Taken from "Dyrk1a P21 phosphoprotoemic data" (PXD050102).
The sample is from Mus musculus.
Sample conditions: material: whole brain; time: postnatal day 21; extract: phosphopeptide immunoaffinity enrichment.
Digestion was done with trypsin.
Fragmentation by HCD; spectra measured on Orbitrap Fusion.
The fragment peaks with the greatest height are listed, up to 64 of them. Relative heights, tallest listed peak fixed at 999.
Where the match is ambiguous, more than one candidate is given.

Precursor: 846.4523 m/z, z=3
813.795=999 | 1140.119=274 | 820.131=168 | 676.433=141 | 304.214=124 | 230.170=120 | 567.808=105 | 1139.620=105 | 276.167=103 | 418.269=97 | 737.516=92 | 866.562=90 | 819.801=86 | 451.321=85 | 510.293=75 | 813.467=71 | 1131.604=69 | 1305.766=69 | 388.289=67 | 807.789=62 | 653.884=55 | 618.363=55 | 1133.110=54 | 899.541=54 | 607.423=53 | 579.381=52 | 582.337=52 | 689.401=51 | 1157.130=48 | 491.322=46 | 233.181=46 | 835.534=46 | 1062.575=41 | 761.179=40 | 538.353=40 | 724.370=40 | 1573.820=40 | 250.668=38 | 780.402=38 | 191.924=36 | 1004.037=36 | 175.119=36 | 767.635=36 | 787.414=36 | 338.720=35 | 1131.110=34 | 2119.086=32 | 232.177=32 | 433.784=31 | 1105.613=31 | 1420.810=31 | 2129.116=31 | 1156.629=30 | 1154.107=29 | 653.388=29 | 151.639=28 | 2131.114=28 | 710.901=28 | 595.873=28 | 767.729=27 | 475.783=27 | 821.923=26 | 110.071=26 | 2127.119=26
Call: [TMTpro]-K[TMTpro]EPVQDDS[Phospho]DLDRK[TMTpro] (prob. 99%)
PTMs: a TMTpro tag on the N-terminus, a TMTpro tag on K1, phosphorylation on S8 and a TMTpro tag on K13 | Chemical formula: C87[13C]21H181N22[15N]6O38P | Precursor mass error: -0.2 ppm | Share of listed intensity explained: 44% | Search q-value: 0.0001 | From protein: Cytoplasmic dynein 1 intermediate chain 1 (Dync1i1, O88485) | Location: 43-55 | Precursor neutral mass: 2536.335 Da | Order not shown by the fragments: P3-Q5, L10-D11
Peak assignments:
813.795=999 precursor-H3PO4^3 | 1140.119=274 unassigned | 820.131=168 unassigned | 676.433=141 unassigned | 304.214=124 y2^2 | 230.170=120 unassigned | 567.808=105 y7-H3PO4^2 | 1139.620=105 unassigned | 276.167=103 unassigned | 418.269=97 y4^2 | 737.516=92 b1 | 866.562=90 b2 | 819.801=86 unassigned | 451.321=85 y1 | 510.293=75 y6-H3PO4^2 | 813.467=71 unassigned | 1131.604=69 unassigned | 1305.766=69 b6 | 388.289=67 unassigned | 807.789=62 unassigned | 653.884=55 unassigned | 618.363=55 unassigned | 1133.110=54 unassigned | 899.541=54 unassigned | 607.423=53 y2 | 579.381=52 unassigned | 582.337=52 unassigned | 689.401=51 unassigned | 1157.130=48 unassigned | 491.322=46 unassigned | 233.181=46 unassigned | 835.534=46 y4 | 1062.575=41 unassigned | 761.179=40 unassigned | 538.353=40 unassigned | 724.370=40 unassigned | 1573.820=40 y11-H3PO4 | 250.668=38 unassigned | 780.402=38 unassigned | 191.924=36 unassigned | 1004.037=36 unassigned | 175.119=36 unassigned | 767.635=36 unassigned | 787.414=36 y11-H3PO4^2 | 338.720=35 unassigned | 1131.110=34 unassigned | 2119.086=32 unassigned | 232.177=32 unassigned | 433.784=31 b2^2 | 1105.613=31 unassigned | 1420.810=31 unassigned | 2129.116=31 unassigned | 1156.629=30 unassigned | 1154.107=29 unassigned | 653.388=29 b6^2 | 151.639=28 unassigned | 2131.114=28 unassigned | 710.901=28 b7^2 | 595.873=28 b5^2 | 767.729=27 unassigned | 475.783=27 y5^2 | 821.923=26 unassigned | 110.071=26 unassigned | 2127.119=26 unassigned